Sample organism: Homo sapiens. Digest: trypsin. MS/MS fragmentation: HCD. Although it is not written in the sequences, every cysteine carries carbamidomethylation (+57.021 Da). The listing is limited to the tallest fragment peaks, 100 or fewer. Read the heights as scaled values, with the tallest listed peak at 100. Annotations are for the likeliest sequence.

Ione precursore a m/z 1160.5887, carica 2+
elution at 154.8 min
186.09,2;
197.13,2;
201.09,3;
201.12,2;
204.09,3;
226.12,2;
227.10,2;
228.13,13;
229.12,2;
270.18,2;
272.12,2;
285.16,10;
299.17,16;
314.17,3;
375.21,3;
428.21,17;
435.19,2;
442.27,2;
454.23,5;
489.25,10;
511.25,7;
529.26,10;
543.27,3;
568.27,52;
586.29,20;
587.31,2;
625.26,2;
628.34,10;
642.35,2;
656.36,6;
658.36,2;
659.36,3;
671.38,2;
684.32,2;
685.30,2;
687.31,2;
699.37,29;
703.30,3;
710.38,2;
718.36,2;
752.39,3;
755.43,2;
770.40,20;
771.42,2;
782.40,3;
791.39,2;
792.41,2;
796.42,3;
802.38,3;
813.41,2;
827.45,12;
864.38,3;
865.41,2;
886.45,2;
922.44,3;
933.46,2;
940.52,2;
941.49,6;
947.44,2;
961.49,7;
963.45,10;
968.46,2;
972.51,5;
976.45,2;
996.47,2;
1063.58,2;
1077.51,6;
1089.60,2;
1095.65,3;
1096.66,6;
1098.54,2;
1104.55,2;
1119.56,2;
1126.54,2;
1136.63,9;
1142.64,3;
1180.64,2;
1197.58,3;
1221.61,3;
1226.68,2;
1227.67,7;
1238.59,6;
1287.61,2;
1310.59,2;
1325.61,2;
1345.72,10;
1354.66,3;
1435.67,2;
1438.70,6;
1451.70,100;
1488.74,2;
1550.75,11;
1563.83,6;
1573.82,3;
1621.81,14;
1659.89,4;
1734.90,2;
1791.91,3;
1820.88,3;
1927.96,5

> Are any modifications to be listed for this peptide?
Yes, it bears carbamylation on the N-terminus.

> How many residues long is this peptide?
The peptide is 22 residues long.

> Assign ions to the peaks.
mz,ion
197.13,internal-VP
201.09,internal-AE
228.13,b2+
285.16,internal-AVN
299.17,b3+
314.17,internal-LAE
375.21,y3+
428.21,b4+
489.25,y4+
511.25,b5-H2O+
529.26,b5+
568.27,b6-H2O+
586.29,b6+
625.26,internal-PSYYN
659.36,y6+
671.38,a7+
699.37,b7+
752.39,b8-H2O+
770.40,b8+
827.45,y8+
941.49,y9+
1104.55,y10+
1354.66,y12+
1451.70,y13+
1621.81,y15+
1734.90,y16+
1791.91,y17+
1927.96,b19-H2O+

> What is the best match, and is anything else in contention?
[Carbamyl]-ALAETGIAVPSYYNPAAVNPMK (confidence 0.99)

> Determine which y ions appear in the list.
y3, y4, y6, y8, y9, y10, y12, y13, y15, y16 and y17.

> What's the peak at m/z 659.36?
m/z 659.36, ion y6+, the last 6 residues (AVNPMK), charge 1+.